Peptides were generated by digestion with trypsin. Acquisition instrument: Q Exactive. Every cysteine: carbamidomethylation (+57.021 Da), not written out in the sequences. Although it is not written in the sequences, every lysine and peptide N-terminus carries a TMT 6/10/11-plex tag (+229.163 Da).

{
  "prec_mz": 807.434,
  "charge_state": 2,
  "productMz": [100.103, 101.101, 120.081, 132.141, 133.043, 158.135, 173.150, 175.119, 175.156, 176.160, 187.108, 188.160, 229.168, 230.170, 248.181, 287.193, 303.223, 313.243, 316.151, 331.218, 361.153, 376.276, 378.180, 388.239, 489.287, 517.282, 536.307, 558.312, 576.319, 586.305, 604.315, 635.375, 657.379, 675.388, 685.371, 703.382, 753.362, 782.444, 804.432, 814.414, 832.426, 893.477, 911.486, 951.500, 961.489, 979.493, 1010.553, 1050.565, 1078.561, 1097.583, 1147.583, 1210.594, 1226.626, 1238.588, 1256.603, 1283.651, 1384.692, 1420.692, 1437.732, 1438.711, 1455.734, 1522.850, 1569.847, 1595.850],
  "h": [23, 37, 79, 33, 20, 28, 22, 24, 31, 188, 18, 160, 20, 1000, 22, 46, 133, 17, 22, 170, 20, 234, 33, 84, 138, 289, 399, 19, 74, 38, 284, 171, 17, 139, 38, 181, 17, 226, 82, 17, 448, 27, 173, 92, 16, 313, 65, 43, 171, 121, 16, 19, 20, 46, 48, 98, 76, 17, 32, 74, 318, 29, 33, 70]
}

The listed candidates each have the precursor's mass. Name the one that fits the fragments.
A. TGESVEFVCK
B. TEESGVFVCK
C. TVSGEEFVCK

A. For the b and y ions, the match counts are 18 for A, 10 for B and 12 for C.

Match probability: 0.99
What each peak is: 230.170 [cleaved tag], 832.426 [b6], 536.307 [y2], 979.493 [b7], 517.282 [b3], 604.315 [b4], 376.276 [y1], 782.444 [y4], 703.382 [b5], 911.486 [y5], 1078.561 [b8], 635.375 [y3], 331.218 [b1], 675.388 [a5], 489.287 [a3], 303.223 [a1], 1097.583 [y7], 1283.651 [y9], 951.500 [a7], 388.239 [b2], 804.432 [a6], 120.081 [imm. F], 576.319 [a4], 1010.553 [y6], 1238.588 [b9], 1050.565 [a8], 685.371 [b5-H2O], 586.305 [b4-H2O], 893.477 [y5-H2O], 316.151 [internal-ESV], 1226.626 [y8], 133.043 [imm. C(cam)], 1210.594 [a9], 187.108 [internal-SV], 814.414 [b6-H2O], 961.489 [b7-H2O]